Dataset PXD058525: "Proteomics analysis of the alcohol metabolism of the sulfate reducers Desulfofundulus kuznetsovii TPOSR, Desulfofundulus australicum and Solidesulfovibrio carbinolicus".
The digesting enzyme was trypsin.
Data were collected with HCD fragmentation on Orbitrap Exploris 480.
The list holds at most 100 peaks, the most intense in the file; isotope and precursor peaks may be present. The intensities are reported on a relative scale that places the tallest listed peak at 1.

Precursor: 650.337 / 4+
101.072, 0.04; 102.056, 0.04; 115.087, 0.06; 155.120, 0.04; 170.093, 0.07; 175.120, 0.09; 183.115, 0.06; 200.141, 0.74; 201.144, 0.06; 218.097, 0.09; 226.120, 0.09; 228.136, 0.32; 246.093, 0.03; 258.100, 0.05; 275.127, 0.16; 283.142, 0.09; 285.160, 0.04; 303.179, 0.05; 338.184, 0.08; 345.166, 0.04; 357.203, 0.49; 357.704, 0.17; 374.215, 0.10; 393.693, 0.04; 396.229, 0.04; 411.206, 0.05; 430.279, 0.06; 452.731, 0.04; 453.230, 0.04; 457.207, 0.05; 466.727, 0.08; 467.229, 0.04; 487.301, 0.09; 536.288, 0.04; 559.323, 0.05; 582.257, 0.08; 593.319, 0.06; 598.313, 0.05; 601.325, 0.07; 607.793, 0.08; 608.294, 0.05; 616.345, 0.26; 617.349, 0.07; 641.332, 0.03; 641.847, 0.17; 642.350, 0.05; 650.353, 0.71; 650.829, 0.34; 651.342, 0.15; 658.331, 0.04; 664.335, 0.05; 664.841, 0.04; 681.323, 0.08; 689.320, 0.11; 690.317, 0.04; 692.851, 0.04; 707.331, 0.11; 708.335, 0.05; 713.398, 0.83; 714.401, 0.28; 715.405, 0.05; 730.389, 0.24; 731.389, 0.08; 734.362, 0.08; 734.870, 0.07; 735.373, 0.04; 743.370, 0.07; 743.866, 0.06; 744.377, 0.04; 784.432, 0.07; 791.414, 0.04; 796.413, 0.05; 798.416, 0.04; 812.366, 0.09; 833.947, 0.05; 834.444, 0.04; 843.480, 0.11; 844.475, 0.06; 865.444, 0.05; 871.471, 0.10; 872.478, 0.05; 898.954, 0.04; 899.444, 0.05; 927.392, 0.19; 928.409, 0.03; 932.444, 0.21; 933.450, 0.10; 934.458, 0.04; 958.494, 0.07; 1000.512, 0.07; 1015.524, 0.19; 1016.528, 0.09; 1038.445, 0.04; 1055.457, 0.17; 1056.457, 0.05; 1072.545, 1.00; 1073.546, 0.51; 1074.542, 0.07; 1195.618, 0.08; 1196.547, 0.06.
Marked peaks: 175.120 (y1 +R), 430.279 (y4 +ALA), 559.323 (y5 +E), 616.345 (y6 +G), 713.398 (y7 +P), 357.203 (y7++), 784.432 (y8 +A), 871.471 (y9 +S), 1000.512 (y10 +E), 833.947 (y17++), 275.127 (b2 +HH), 707.331 (b6), 932.444 (b8 +PQ), 466.727 (b8++), 607.793 (b11++ +PGQ), 664.335 (b12++ +L), 692.851 (b13++ +G), 743.370 (b14++ +T), 689.320 (b6-H2O), 345.166 (b6-H2O++), 393.693 (b7-H2O++), 734.362 (b14-H2O++), 898.954 (b17-H2O++), 899.444 (b17-NH3++), 226.120 (APG internal), 283.142 (QPG internal), 396.229 (PGQL internal), 101.072 (imm(Q)), 102.056 (imm(E)), 357.704 (y7++ isotope), 467.229 (b8++ isotope), 608.294 (b11++ isotope), 617.349 (y6 isotope), 664.841 (b12++ isotope), 690.317 (b6-H2O isotope), 708.335 (b6 isotope), 714.401 (y7 isotope), 715.405 (y7 2nd isotope), 734.870 (b14-H2O++ isotope), 735.373 (b14-H2O++ 2nd isotope), 743.866 (b14++ isotope), 834.444 (y17++ isotope), 872.478 (y9 isotope), 933.450 (b8 isotope), 934.458 (b8 2nd isotope)
Matches:
#1 HHPFTSPQPGQLGTLESAPGEALAR [0.99]
PTMs: none; Monoisotopic mass: 2597.2986 Da; Explained intensity: 39%; From protein: Aspartate--tRNA(Asp/Asn) ligase (aspS, A0A4P6HGZ5); Position in protein: 456-480; Observed mass: 2597.319 Da